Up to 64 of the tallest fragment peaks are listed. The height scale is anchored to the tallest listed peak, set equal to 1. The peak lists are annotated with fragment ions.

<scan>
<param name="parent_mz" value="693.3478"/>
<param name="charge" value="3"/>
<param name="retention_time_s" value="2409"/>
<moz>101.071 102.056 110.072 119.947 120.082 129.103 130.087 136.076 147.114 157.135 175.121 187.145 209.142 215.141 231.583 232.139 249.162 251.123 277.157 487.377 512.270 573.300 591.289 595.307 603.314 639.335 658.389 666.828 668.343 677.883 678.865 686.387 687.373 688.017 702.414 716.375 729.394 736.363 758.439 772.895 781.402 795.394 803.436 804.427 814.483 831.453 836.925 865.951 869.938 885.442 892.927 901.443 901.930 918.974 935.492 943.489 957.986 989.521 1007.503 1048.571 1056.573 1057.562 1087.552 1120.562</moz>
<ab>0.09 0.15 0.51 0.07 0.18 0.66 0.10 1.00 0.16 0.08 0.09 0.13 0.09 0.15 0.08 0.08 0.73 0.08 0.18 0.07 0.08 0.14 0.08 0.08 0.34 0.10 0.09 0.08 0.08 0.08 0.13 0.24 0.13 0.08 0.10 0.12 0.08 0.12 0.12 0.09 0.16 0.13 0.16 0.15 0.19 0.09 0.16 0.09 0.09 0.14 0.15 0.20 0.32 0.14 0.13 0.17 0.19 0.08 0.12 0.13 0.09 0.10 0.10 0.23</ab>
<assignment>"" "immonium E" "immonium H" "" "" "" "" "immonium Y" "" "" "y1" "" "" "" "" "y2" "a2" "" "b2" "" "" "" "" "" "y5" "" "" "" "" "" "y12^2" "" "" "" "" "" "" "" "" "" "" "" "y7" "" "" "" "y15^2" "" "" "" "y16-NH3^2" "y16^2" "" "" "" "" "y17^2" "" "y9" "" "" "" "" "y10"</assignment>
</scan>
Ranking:
1. YLENMAHVLGM(+15.99)SLEELGR - 0.99
Elemental formula: C89H144N24O29S2
Mass error: +11.7 ppm
Explained intensity: 42%
From protein: Activator of (R)-2-hydroxyglutaryl-CoA dehydratase (DEACI_0126, A0A8S0X2U2)
Location: 208-225
Residues whose order the peaks leave open: N4-A6, H7-V8, G10-M11, S12-L13, E14-L16

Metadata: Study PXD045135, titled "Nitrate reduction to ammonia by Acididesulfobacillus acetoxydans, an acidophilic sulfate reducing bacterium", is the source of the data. Sample: Acididesulfobacillus acetoxydans. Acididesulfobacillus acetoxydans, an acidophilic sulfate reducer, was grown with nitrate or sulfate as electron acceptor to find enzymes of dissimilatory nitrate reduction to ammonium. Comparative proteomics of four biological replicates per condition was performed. Sample details: strain: DSM 29876; material: cells; medium: anoxic basal medium with glycerol and yeast extract; time: mid-exponential phase; treatment: nitrate as electron acceptor (20 mM nitrate). The digestion used trypsin. Acquired on Orbitrap Exploris 480 with HCD.